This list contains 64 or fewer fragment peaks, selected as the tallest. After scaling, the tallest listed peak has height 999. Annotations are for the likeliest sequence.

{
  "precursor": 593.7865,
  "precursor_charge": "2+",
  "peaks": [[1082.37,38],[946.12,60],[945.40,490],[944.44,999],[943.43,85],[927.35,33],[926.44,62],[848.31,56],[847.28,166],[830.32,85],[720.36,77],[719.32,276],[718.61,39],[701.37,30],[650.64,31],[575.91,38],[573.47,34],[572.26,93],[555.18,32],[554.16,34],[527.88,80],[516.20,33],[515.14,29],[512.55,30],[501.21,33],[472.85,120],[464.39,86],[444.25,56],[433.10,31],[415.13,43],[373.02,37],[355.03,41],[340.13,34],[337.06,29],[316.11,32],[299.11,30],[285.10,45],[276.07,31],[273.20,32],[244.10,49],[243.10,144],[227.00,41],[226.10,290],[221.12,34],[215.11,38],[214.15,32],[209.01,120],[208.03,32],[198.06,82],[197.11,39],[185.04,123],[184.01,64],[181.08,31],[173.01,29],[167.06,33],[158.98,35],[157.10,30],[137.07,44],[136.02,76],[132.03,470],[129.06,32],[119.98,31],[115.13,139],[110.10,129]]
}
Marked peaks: 119.98 is F immonium, 167.06 is y1-H2O+, 185.04 is y1+, 215.11 is a2+, 226.10 is b2-NH3+, 243.10 is b2+, 299.11 is y2-NH3+, 316.11 is y2+, 340.13 is b3+, 444.25 is y3+, 472.85 is y7++, 572.26 is y4+, 701.37 is y5-H2O+, 719.32 is y5+, 720.36 is y5+ isotope, 830.32 is y6-NH3+, 847.28 is y6+, 848.31 is y6+ isotope, 926.44 is y7-H2O+, 944.44 is y7+, 945.40 is y7+ isotope
Best match: NQPQFQQMR(+10.01) (confidence 99%)
Precursor error: -0.3 ppm; Intensity explained: 57%; Cleavages seen: 7 of 8; Protein: UV excision repair protein RAD23 homolog B (RAD23B, P54727); Protein positions: 281-289

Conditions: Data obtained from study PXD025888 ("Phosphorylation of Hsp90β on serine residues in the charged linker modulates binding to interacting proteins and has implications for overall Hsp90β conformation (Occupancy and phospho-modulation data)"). The analysed material came from Homo sapiens. Note that the instrument was Orbitrap Fusion. Fragment m/z values are accurate only to about 0.5.